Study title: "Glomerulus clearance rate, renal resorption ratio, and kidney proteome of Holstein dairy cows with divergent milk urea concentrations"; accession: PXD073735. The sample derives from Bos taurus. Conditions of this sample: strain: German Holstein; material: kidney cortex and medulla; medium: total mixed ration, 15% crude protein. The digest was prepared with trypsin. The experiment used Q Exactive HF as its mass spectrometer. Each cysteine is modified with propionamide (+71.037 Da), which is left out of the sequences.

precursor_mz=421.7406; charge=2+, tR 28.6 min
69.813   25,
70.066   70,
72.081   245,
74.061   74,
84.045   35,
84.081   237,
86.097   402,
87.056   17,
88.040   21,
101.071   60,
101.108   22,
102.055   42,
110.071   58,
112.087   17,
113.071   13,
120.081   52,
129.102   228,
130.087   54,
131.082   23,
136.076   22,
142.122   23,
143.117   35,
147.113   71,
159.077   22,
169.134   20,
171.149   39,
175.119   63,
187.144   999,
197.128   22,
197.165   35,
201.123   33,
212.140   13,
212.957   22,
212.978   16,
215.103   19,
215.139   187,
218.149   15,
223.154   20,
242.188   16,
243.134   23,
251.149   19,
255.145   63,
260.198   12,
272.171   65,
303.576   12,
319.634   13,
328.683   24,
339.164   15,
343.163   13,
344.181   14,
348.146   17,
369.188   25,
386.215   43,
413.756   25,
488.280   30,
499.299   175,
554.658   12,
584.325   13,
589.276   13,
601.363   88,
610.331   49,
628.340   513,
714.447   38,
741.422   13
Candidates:
#1 TIEINPR - medium
#2 TLEINPR - very low
Mass alone cannot separate the I and L versions.
Peaks accounted for (best match): y1 175.119; y2 272.171; y3 386.215; y4 499.299; y5 628.340; y6 741.422; b2 215.139; b3 344.181; y2-NH3 255.145; y3-NH3 369.188; y5-H2O 610.331; b2-H2O 197.128; a1 74.061; a2 187.144; internal IE 243.134; imm P 70.066; imm E-H2O 84.045; imm L/I 86.097; imm N 87.056; imm E 102.055; imm R-NH3 112.087